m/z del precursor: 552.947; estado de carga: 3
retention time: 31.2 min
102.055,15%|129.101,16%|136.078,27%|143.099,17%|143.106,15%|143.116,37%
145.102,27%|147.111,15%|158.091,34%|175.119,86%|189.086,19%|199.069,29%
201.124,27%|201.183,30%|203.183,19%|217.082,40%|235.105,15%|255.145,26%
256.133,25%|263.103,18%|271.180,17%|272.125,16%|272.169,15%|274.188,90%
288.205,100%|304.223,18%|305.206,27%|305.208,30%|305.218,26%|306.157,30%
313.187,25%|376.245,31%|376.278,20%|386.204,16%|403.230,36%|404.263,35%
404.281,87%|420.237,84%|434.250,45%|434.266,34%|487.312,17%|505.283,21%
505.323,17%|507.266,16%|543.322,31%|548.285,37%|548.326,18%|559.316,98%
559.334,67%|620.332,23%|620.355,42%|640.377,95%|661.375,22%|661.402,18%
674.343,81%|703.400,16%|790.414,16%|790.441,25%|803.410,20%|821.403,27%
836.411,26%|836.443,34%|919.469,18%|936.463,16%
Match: [+304.2054]-VTDTDFDGVEVR
Probability correct: 99%
Molecular formula: C64[13C]7H113N18[15N]O26
Monoisotopic mass: 1655.8309 Da
Intensity explained: 35%
Cleavages seen: 9 of 11
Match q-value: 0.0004
Observed mass: 1655.819 Da
Explained peaks: {"immonium E": 102.055, "y1-NH3": 158.091, "y1": 175.119, "int DGV": 272.125, "y2": 274.188, "y3-NH3": 386.204, "y3": 403.230, "b1": 404.281, "b2-H2O": 487.312, "b2": 505.323, "y5": 559.316, "b3": 620.355, "y6": 674.343, "b4-H2O": 703.400, "y7-H2O": 803.410, "y7": 821.403, "b5": 836.443}

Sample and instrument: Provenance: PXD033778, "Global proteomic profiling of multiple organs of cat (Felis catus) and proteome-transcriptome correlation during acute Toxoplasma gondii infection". The sample was prepared from Felis catus. Proteins were proteolysed with trypsin. The peptides were measured on TripleTOF 5600.